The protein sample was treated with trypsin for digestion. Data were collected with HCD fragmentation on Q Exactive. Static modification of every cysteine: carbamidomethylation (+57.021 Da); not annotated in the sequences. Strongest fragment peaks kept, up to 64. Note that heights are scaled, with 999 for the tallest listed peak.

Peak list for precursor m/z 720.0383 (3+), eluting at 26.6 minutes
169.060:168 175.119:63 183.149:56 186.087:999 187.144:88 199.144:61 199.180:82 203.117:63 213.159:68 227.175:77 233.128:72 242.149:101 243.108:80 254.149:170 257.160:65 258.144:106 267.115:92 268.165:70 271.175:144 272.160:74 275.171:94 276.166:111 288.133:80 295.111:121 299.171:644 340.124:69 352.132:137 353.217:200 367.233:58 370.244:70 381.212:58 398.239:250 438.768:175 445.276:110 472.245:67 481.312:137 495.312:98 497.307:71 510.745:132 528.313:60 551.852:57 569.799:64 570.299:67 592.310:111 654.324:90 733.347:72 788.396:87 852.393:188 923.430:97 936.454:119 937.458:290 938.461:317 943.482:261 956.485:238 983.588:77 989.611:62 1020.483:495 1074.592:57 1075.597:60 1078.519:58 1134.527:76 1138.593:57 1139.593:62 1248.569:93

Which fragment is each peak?
b2-NH3 169.060, b2 186.087, internal VV 199.144, internal IV 213.159, internal IQ 242.149, internal QN 243.108, internal VAT-H2O 254.149, y2-H2O 257.160, y2-NH3 258.144, a3 271.175, internal VAT 272.160, y2 275.171, b3 299.171, y3-H2O 370.244, b4-NH3 381.212, b4 398.239, y4 445.276, b5 497.307, y9(2+) 510.745, y5-CH4SO 528.313, y5 592.310, y7-CH4SO 788.396, y7 852.393, y8 923.430, y9-CH4SO 956.485, y9 1020.483, y10 1134.527, y11 1248.569

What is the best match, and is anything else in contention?
ANIVVATIQNNPAMEM(ox)GIQK
Certainty: 0.95
Lower-ranked matches: nothing close

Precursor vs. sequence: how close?
Computed m/z 720.0380, giving +0.4 ppm error.

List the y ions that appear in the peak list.
y2, y4, y5, y7, y8, y9, y10 and y11.

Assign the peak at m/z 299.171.
That's b3 at m/z 299.171, in other words the first 3 residues (ANI), charge 1+.